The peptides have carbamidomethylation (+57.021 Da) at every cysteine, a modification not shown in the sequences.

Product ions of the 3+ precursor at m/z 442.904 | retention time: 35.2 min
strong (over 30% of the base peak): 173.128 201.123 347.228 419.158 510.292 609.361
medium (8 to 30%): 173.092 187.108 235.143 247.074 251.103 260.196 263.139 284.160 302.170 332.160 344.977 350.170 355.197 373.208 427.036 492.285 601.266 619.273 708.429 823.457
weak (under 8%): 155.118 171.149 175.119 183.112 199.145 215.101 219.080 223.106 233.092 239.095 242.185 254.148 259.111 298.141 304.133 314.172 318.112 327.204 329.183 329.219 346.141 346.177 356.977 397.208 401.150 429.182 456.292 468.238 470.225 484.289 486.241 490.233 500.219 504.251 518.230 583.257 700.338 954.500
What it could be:
  TVTAMDVVYSLK, almost certain
Elemental formula: C59H99N13O19S | Measured neutral mass: 1325.690 Da
Peak identities:
ion	m/z
int(VV-28)	171.149
int(TA)	173.092
a2	173.128
b2-18	183.112
int(DV-28)	187.108
int(VV)	199.145
b2	201.123
int(DV)	215.101
int(MD-28)	219.080
int(YS-28)	223.106
int(YS-18)	233.092
int(VY-28)	235.143
y2-18	242.185
int(MD)	247.074
int(YS)	251.103
y2	260.196
int(VY)	263.139
b3-18	284.160
b3	302.170
int(TAM)	304.133
int(DVV)	314.172
int(AMD)	318.112
y3-18	329.219
int(VYS-18)	332.160
int(MDV)	346.141
y3	347.228
int(VYS)	350.170
b4-18	355.197
b4	373.208
int(TAMD)	419.158
b5-18	486.241
y4-18	492.285
b5	504.251
y4	510.292
b6-18	601.266
y5	609.361
b6	619.273
b7-18	700.338
y6	708.429
y7	823.457
y8	954.500

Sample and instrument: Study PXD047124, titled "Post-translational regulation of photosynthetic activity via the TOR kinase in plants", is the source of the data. The sample comes from Nicotiana benthamiana. Recorded for this sample: material: leaf. Digestion was done with trypsin. Instrument: Q Exactive, HCD.